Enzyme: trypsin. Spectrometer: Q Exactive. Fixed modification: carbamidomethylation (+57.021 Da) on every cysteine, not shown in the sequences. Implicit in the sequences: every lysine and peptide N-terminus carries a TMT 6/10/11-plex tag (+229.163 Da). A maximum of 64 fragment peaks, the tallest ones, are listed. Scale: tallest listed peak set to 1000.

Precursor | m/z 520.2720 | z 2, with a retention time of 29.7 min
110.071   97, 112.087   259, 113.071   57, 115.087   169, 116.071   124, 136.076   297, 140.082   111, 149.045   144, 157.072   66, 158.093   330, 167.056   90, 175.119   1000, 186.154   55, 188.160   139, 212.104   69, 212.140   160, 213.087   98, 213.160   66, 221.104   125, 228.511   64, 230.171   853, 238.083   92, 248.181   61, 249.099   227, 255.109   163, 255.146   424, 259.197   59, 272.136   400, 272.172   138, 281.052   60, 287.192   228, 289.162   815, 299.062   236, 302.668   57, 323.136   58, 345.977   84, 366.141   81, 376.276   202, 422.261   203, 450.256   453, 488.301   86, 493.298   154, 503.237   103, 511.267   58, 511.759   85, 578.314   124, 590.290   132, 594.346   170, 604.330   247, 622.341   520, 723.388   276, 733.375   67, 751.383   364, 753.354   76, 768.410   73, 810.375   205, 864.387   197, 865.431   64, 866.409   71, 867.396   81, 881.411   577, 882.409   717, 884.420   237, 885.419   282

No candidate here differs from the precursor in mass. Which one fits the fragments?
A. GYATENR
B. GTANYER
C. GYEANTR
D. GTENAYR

Result: A, GYATENR. The counts of b and y ions that match are 9 for A, 4 for B, 6 for C and 4 for D.

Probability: 0.90
Peak assignments:
m/z 175.119: y1
m/z 289.162: y2
m/z 590.290: y5
m/z 753.354: y6
m/z 287.192: b1
m/z 450.256: b2
m/z 622.341: b4
m/z 751.383: b5
m/z 865.431: b6
m/z 158.093: y1-NH3
m/z 272.136: y2-NH3
m/z 604.330: b4-H2O
m/z 733.375: b5-H2O
m/z 259.197: a1
m/z 422.261: a2
m/z 493.298: a3
m/z 594.346: a4
m/z 723.388: a5
m/z 511.267: precursor-H2O(2+)
m/z 511.759: precursor-NH3(2+)
m/z 112.087: immonium R-NH3
m/z 136.076: immonium Y
m/z 230.171: cleaved tag